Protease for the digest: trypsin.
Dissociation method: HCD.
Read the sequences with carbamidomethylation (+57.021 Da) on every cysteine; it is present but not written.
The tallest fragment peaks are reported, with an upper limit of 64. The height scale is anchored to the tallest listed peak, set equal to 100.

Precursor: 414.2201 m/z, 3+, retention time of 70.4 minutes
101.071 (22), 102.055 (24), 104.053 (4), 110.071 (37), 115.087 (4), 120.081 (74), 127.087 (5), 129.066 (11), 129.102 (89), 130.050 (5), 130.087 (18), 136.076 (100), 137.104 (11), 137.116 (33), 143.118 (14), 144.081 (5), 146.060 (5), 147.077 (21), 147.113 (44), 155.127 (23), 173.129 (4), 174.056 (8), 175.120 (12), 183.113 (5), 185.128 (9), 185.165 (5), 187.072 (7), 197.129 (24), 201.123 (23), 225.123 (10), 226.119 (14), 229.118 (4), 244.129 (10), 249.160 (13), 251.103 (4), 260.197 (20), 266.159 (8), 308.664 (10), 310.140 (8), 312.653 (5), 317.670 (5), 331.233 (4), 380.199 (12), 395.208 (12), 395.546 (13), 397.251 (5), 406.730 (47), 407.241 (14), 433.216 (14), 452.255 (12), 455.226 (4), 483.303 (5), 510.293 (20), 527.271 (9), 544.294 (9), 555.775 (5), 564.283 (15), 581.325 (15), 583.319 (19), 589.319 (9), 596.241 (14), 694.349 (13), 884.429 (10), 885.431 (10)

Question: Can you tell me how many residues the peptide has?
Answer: Its length is 11 residues.

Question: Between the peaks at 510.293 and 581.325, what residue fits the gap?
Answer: The observed gap, 71.032, agrees with the residue mass of alanine (A), 71.037.

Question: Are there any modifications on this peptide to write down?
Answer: Yes. Modification list: deamidation on N4.

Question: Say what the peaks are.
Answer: 129.10 = y1-H2O, 130.09 = y1-NH3, 136.08 = immonium Y, 147.11 = y1, 201.12 = a2, 229.12 = b2, 260.20 = y2, 510.29 = y4, 555.78 = y10-NH3²⁺, 564.28 = y10²⁺, 581.33 = y5, 884.43 = y8, 885.43 = y8 13C

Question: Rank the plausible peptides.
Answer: IDKN(+0.98)STASYLK
How sure: confident, 99%
Not ruled out: none close

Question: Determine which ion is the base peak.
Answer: m/z 136.076, ion immonium Y, the immonium ion of tyrosine.

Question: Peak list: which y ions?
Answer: y1, y2, y4, y5, y8 and y10.

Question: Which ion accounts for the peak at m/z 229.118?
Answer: m/z 229.118: b2, the first 2 residues (ID), charge 1+.

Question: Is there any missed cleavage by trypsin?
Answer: 1 altogether: after K3.